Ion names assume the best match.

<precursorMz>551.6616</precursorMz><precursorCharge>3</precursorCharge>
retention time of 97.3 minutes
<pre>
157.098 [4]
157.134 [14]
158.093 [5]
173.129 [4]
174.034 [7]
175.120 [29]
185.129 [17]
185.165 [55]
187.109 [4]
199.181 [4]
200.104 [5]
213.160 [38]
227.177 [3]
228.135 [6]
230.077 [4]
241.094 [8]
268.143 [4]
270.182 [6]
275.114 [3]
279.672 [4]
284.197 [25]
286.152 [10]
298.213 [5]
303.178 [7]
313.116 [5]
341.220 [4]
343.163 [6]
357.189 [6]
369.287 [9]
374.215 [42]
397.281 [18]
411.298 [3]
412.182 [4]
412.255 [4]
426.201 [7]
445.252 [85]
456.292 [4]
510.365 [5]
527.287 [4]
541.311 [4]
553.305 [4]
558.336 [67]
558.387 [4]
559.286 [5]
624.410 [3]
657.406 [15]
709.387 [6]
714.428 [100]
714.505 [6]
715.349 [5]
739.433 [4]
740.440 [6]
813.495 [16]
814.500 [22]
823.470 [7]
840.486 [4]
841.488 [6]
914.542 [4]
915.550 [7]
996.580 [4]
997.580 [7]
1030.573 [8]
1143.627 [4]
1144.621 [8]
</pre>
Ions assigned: 175.12 -> y1 +R | 303.18 -> y2 +Q | 374.22 -> y3 +A | 445.25 -> y4 +A | 558.34 -> y5 +L | 279.67 -> y5(2+) | 657.41 -> y6 +V | 714.43 -> y7 +G | 813.50 -> y8 +V | 914.54 -> y9 +T | 213.16 -> b2 +VL | 284.20 -> b3 +A | 397.28 -> b4 +L | 510.37 -> b5 +L | 624.41 -> b6 +N | 739.43 -> b7 +D | 840.49 -> b8 +T | 996.58 -> b10 +VG | 158.09 -> y1-NH3 | 286.15 -> y2-NH3 | 357.19 -> y3-NH3 | 541.31 -> y5-NH3 | 185.17 -> a2 | 369.29 -> a4 | 157.10 -> int(VG) | 157.13 -> int(LA-CO) | 185.13 -> int(LA) | 199.18 -> int(LL-CO) | 200.10 -> int(AQ) | 227.18 -> int(LL) | 228.14 -> int(LN) | 230.08 -> int(ND) | 270.18 -> int(GVL) | 298.21 -> int(LAL) | 341.22 -> int(LLN) | 343.16 -> int(LND) | 411.30 -> int(LALL) | 412.26 -> int(ALLN)
Peptide: VLALLNDTVGVLAAQR
Confidence: very strong, 99%
Modifications: none | Formula: C73H129N21O22 | Calculated mass: 1651.9621 Da | Explained intensity: 80%

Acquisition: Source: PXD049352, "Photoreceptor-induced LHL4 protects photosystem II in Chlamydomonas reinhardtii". The sample analysed here came from Chlamydomonas reinhardtii. Cleaved with trypsin. Mass spectrometer: Orbitrap Exploris 480.